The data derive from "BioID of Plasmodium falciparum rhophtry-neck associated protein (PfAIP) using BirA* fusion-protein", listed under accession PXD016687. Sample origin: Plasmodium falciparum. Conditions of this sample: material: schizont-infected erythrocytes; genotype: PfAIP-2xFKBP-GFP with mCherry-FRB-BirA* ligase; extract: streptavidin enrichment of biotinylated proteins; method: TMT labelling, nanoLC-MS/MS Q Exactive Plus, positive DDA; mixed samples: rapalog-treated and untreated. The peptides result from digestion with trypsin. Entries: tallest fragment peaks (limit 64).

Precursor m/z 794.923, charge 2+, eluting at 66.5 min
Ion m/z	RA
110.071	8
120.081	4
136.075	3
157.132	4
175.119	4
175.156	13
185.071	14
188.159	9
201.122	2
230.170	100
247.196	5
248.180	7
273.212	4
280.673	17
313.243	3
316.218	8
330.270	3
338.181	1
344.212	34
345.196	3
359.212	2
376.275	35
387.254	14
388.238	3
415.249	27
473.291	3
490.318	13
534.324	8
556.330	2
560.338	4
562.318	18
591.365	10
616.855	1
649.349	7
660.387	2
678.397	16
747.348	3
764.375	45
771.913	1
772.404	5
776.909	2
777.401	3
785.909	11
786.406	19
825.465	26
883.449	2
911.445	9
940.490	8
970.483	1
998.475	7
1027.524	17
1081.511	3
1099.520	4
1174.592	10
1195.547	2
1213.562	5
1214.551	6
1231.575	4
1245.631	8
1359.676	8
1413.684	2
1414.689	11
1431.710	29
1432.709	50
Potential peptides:
1. (tmt)-NAFSDFSTNK(tmt), very high, 99%
Mods: a TMT 6/10/11-plex tag on the N-terminus and a TMT 6/10/11-plex tag on K10; Chemical formula: C65[13C]8H111N15[15N]2O22; Calculated mass: 1587.8299 Da; Share of listed intensity explained: 67%; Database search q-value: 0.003; Source protein: Uncharacterized protein (PF3D7_1308400, C0H5A6); Taxon: Plasmodium falciparum; Cleavage: one end was not made by the enzyme
Annotation: 120.081 imm. F | 230.170 intact tag | 316.218 a1 | 344.212 b1 | 376.275 y1 | 387.254 a2 | 415.249 b2 | 473.291 y2-NH3 | 490.318 y2 | 534.324 a3 | 562.318 b3 | 591.365 y3 | 649.349 b4 | 660.387 y4-H2O | 678.397 y4 | 747.348 b5-NH3 | 764.375 b5 | 785.909 p-H2O++ | 786.406 p-NH3++ | 825.465 y5 | 883.449 a6 | 911.445 b6 | 940.490 y6 | 970.483 a7 | 998.475 b7 | 1027.524 y7 | 1081.511 b8-H2O | 1099.520 b8 | 1174.592 y8 | 1195.547 b9-H2O | 1213.562 b9 | 1245.631 y9